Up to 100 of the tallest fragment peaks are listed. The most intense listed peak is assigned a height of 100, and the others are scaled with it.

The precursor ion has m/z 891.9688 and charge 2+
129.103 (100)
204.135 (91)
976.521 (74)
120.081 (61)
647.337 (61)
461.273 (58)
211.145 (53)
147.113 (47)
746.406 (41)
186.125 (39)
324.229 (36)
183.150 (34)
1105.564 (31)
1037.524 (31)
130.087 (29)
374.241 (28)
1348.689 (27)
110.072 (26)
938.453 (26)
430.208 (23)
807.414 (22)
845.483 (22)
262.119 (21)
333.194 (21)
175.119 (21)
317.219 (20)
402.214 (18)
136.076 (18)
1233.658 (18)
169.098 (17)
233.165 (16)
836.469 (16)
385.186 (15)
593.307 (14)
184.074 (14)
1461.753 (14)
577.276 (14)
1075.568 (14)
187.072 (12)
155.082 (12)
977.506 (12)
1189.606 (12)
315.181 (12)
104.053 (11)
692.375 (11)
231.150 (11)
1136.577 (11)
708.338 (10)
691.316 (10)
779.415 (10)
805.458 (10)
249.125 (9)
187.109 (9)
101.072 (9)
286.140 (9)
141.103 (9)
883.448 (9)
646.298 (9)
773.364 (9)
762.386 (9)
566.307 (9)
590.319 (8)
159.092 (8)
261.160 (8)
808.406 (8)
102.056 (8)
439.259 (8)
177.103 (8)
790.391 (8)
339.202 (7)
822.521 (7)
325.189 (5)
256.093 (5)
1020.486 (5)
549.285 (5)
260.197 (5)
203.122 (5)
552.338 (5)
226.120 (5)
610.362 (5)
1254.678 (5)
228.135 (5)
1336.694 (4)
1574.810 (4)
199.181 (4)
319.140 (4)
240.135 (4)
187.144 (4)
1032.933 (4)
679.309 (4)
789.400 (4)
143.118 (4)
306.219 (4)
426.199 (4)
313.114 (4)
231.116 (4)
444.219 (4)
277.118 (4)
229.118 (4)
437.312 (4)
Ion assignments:
147.113 → y1
204.135 → y2
317.219 → y3
374.241 → y4
461.273 → y5
590.319 → y6
647.337 → y7
746.406 → y8
845.483 → y9
976.521 → y10
1075.568 → y11
1189.606 → y12
1336.694 → y13
186.125 → b2
333.194 → b3
708.338 → b6
807.414 → b7
938.453 → b8
1037.524 → b9
1136.577 → b10
790.391 → b15²⁺
129.103 → y1-H2O
130.087 → y1-NH3
187.109 → y2-NH3
169.098 → b2-NH3
315.181 → b3-H2O
430.208 → b4-NH3
577.276 → b5-NH3
691.316 → b6-NH3
789.400 → b7-H2O
1020.486 → b9-NH3
883.448 → prec-NH3²⁺
187.072 → internal GE
203.122 → internal VM-CO
228.135 → internal GLG
231.116 → internal VM
262.119 → internal FN
286.140 → internal VGE
319.140 → internal GFN
102.056 → imm. E
104.053 → imm. M
120.081 → imm. F
Candidates: {"KGFNFNVMVVGESGLGK": "firm"}
Modifications: none; Elemental formula: C80H127N21O23S; Monoisotopic mass: 1781.9134 Da; Matched intensity: 61%; Backbone bonds with an ion: 15 of 16; Source protein: Cell division control protein 3 (NCU08297, V5IMG4); Observed mass: 1781.923 Da; Residues whose order the peaks leave open: K1-G2

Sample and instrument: Biological source: Neurospora crassa. Recorded for this sample: strain: FGSC 2489; genotype: wild type; medium: Vogel's salts, pre-grown on 2% sucrose; treatment: cellobiose; dose: 0.5%; time: 2 minute. Peptides were generated by digestion with trypsin. Data acquired on Q Exactive.